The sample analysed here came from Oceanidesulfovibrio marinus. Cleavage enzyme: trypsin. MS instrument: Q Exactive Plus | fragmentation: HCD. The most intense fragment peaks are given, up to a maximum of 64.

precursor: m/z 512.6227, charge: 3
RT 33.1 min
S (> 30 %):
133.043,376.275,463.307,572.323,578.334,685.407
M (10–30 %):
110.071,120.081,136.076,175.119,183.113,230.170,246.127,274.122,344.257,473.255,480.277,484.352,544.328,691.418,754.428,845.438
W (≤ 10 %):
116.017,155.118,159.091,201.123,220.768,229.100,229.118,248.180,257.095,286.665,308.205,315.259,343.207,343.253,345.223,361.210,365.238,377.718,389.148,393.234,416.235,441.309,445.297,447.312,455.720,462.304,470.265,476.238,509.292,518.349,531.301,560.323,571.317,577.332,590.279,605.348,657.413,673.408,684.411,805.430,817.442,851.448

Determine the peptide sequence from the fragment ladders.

Precursor m/z 512.6227 at 3+ works out to 1534.846 Da neutral mass.

y-ion series, C-terminus onward, starting at 19.018 (water plus a proton):
y1 376.275: +357.257 = K(+229.16)
y2 463.307: +87.032 = S
y3 578.334: +115.027 = D
y4 691.418: +113.084 = L/I
y5 851.448: +160.030 = C(+57.02)
Mass difference, last y ion to MH+: 684.41 = an unread stretch

b ladder from the N-terminus, baseline proton = 1.007:
b? 416.235: +415.228 = a gap (could be W, or A + D, or E + G, after taking off the terminal +229.16, in either order)
b? 473.255: +57.020 = G
b? 572.323: +99.068 = V
b? 685.407: +113.084 = L/I
b? 845.438: +160.031 = C(+57.02)

What the steps support is {415.228}GVLC(+57.02)LDSK(+229.16); they leave the rest open. L = Leu or Ile.

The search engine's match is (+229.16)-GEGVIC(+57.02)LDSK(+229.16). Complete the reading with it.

Gap 415.228 -> (+229.16)-GE (415.227)
Total: 1534.843 Da calculated, 1534.846 Da from the precursor.

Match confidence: almost certain
Peak annotations: 376.275 is y1 +K(+229.16); 463.307 is y2 +S; 578.334 is y3 +D; 691.418 is y4 +L; 851.448 is y5 +C(+57.02); 416.235 is b2 +(+229.16)-GE; 473.255 is b3 +G; 572.323 is b4 +V; 685.407 is b5 +I; 845.438 is b6 +C(+57.02); 445.297 is y2-18; 560.323 is y3-18; 673.408 is y4-18; 544.328 is a4; 657.413 is a5; 817.442 is a6; 201.123 is internal-LD-28; 229.118 is internal-LD; 246.127 is internal-IC(+57.02)-28; 274.122 is internal-IC(+57.02); 389.148 is internal-C(+57.02)LD; 133.043 is imm(C(cam)); 230.170 is cleaved tag